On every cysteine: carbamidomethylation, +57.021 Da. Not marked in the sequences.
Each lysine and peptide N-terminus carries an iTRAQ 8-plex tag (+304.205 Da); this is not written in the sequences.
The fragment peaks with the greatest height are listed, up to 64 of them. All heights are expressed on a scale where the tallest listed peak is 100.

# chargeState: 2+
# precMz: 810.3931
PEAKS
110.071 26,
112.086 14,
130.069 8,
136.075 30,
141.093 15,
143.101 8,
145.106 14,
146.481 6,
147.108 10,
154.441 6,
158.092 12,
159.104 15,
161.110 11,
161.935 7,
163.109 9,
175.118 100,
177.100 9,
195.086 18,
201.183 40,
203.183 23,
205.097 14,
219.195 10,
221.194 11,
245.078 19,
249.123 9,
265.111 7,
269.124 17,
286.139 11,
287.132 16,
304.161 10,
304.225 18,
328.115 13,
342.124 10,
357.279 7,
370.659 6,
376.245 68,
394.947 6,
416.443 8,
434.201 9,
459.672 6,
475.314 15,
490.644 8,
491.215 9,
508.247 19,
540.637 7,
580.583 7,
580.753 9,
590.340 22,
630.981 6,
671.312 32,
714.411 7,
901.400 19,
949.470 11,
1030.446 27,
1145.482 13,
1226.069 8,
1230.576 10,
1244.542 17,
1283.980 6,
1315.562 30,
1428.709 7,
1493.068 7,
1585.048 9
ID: AVDETEYGFER (high, 99%)
Calculated mass: 1618.7782 Da
Explained intensity: 50%
Backbone bonds with an ion: 8 of 10
Fragment annotation: [(175.118, "y1"), (376.245, "b1"), (671.312, "y5"), (136.075, "Imm-Y"), (1030.446, "y8"), (590.340, "b3"), (508.247, "y4"), (245.078, "internal DE"), (901.400, "y7"), (1244.542, "y10"), (287.132, "y2-NH3"), (475.314, "b2"), (205.097, "internal GF"), (112.086, "Imm-R-NH3"), (1145.482, "y9"), (158.092, "y1-NH3"), (949.470, "b6"), (304.161, "y2"), (434.201, "y3-NH3"), (177.100, "internal GF-CO"), (491.215, "y4-NH3")]

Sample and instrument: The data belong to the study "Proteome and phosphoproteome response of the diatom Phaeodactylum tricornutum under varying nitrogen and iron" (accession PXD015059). This one is from Phaeodactylum tricornutum. Sample conditions: material: cells; fraction: fraction 2. Spectrometer: LTQ Orbitrap Velos.